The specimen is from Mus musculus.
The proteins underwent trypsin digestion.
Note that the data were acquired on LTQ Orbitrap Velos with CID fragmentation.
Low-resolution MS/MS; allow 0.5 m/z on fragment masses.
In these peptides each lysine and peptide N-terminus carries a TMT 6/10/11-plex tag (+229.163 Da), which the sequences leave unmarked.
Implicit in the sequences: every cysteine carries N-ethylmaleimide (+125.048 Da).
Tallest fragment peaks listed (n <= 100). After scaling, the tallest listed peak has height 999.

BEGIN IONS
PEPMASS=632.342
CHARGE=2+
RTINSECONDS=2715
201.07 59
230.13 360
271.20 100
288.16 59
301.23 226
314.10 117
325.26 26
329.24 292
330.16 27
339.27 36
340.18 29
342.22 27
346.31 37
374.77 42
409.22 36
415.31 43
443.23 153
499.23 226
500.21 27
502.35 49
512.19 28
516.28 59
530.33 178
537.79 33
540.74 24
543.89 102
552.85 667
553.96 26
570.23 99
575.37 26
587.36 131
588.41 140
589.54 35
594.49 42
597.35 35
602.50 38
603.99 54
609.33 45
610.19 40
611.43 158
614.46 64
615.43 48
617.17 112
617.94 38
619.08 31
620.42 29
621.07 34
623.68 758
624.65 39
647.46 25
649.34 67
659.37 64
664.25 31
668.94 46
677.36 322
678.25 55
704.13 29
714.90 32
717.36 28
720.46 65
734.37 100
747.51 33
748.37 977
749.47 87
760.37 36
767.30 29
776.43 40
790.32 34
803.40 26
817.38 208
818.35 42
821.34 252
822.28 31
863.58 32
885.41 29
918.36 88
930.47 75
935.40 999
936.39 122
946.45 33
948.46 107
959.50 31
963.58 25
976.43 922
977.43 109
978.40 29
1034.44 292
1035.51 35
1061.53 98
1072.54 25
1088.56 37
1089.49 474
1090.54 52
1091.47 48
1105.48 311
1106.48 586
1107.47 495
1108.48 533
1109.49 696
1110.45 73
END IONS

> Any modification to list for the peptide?
No reportable modification.

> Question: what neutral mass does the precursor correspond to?
Taking the proton mass 1.00728 off the m/z and then multiplying by 2 gives 1262.669 Da.

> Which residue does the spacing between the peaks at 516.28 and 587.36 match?
The peaks are 71.08 apart, matching alanine (A) with residue mass 71.04.

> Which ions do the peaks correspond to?
288.16 y2 +LR
516.28 y3 +C
587.36 y4 +A
734.37 y5 +F
821.34 y6 +S
935.40 y7 +N
329.24 b1 +V
443.23 b2 +N
530.33 b3 +S
677.36 b4 +F
748.37 b5 +A
976.43 b6 +C
1089.49 b7 +L
271.20 y2-NH3
499.23 y3-NH3
570.23 y4-NH3
803.40 y6-H2O
918.36 y7-NH3
512.19 b3-H2O
659.37 b4-H2O
959.50 b6-NH3
1072.54 b7-NH3
301.23 a1
415.31 a2
502.35 a3
649.34 a4
948.46 a6
1061.53 a7
623.68 precursor-H2O++
500.21 y3-NH3 iso1
678.25 b4 iso1
749.47 b5 iso1
822.28 y6 iso1
936.39 y7 iso1
977.43 b6 iso1
1090.54 b7 iso1

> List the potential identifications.
VNSFACLR, probability 0.99

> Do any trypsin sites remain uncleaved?
No.

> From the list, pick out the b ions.
b1, b2, b3, b4, b5, b6 and b7.